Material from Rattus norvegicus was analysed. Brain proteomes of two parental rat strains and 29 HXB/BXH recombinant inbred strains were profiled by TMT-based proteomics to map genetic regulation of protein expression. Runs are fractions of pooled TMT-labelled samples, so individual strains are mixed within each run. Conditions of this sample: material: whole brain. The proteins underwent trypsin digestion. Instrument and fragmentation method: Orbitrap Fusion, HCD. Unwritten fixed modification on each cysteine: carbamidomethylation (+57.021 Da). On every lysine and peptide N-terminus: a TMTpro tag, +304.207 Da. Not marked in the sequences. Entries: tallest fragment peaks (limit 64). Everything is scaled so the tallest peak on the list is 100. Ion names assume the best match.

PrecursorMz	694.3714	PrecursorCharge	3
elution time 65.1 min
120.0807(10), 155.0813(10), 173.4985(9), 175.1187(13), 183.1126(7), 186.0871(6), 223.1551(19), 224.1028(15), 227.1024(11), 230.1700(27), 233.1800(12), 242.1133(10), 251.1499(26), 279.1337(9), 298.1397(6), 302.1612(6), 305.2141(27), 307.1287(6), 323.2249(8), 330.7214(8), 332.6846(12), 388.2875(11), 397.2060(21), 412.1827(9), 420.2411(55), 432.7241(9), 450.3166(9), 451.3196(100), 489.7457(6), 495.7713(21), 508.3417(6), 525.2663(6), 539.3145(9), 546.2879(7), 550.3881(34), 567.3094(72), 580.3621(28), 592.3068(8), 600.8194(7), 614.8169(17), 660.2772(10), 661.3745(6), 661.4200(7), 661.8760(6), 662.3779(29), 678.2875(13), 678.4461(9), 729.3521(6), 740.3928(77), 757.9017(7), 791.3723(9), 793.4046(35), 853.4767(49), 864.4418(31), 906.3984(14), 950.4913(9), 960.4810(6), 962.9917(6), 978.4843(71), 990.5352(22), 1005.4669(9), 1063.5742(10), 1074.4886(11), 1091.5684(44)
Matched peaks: {"120.0807": "F immonium", "186.0871": "internal AN", "223.1551": "internal LH-CO", "227.1024": "internal PE", "251.1499": "internal LH", "298.1397": "internal PEA", "305.2141": "tag ion", "412.1827": "internal PEAN", "420.2411": "b1", "451.3196": "y1", "495.7713": "y5^2", "525.2663": "internal PEANL", "539.3145": "a2", "567.3094": "b2", "580.3621": "y2", "600.8194": "y7-NH3^2", "614.8169": "b8^2", "740.3928": "y3", "757.9017": "y10^2", "793.4046": "b4", "853.4767": "y4", "864.4418": "b5", "950.4913": "a6", "960.4810": "b6-H2O", "978.4843": "b6", "990.5352": "y5", "1063.5742": "a7", "1091.5684": "b7"}
Possible sequences:
1) DFPEANLHLCEK 0.99
Calculated monoisotopic mass: 2080.0909 Da | Matched intensity: 66% | Cleavages seen: 10 of 11 | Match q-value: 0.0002 | Organism: Rattus norvegicus | Residues whose order the peaks leave open: P3-E4